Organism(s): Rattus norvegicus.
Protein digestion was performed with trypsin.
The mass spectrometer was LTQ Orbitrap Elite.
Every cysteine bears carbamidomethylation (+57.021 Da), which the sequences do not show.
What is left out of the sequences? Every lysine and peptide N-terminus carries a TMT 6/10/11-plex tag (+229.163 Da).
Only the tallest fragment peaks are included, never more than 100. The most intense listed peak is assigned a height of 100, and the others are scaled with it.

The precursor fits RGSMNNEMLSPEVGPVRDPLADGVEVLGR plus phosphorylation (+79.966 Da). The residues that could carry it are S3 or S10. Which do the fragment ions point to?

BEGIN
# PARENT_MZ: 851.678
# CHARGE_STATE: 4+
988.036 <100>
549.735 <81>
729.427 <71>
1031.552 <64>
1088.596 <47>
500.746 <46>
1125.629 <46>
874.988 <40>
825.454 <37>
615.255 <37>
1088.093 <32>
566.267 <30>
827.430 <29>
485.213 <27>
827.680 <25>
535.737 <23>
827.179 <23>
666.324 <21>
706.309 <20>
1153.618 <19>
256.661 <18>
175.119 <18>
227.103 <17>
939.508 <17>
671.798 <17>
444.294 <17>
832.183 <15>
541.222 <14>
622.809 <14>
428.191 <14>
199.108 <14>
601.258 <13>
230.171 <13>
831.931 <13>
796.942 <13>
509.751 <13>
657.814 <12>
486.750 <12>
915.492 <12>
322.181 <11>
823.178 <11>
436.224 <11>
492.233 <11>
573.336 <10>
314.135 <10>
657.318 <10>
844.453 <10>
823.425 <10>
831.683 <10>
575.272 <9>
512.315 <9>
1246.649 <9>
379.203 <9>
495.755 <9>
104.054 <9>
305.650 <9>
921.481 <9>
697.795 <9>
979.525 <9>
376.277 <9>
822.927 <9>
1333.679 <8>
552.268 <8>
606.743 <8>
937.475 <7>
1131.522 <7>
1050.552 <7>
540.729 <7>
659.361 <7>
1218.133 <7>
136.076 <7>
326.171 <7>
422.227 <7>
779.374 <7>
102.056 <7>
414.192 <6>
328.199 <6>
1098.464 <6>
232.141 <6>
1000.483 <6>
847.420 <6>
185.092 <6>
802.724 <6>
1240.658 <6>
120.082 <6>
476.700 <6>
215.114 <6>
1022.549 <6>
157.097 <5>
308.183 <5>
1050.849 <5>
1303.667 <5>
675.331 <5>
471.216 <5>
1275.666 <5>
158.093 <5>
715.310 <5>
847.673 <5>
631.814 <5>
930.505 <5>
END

The answer is S3, corresponding to RGS(ph)MNNEMLSPEVGPVRDPLADGVEVLGR. The ion evidence from b7++ at 549.735, b8++ at 615.255 and y20++ at 1031.552 matches a modified S3 and not a modification on S10.

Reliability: 0.99
Peak labels: Imm-E (102.056), Imm-M (104.054), internal-VG (157.097), y1-NH3+ (158.093), y1+ (175.119), internal-SP (185.092), internal-PE-CO (199.108), y2-NH3+ (215.114), internal-PE (227.103), tag ion (230.171), y2+ (232.141), b3-H3PO4++ (256.661), b3++ (305.650), internal-SPE (314.135), b4-H3PO4++ (322.181), internal-PEV (326.171), y3-NH3+ (328.199), b5-H3PO4++ (379.203), b5++ (428.191), b6-H3PO4++ (436.224), y4+ (444.294), b6-NH3++ (476.700), b6++ (485.213), b7-H3PO4++ (500.746), b3-H3PO4+ (512.315), b7-H2O++ (540.729), b7-NH3++ (541.222), b7++ (549.735), b8-H3PO4++ (566.267), y5+ (573.336), b8-NH3++ (606.743), b8++ (615.255), b9-H3PO4++ (622.809), b10-H3PO4++ (666.324), b9++ (671.798), b10-H2O++ (706.309), b10++ (715.310), y7+ (729.427), b12-H3PO4++ (779.374), y15++ (796.942), y16++ (825.454), parent-H3PO4++++ (827.179), y8-NH3+ (827.430), y8+ (844.453), parent-NH3++++ (847.420), parent-NH3++++ isotope (847.673), y17++ (874.988), y9+ (915.492), y18-H2O++ (930.505), y18++ (939.508), y19-NH3++ (979.525), y19++ (988.036), b7-H3PO4+ (1000.483), y20-H2O++ (1022.549), y20++ (1031.552), y21++ (1088.093), y21++ isotope (1088.596), b7+ (1098.464), y11+ (1125.629), b8-H3PO4+ (1131.522), y22++ (1153.618), y23++ (1218.133), y12+ (1240.658)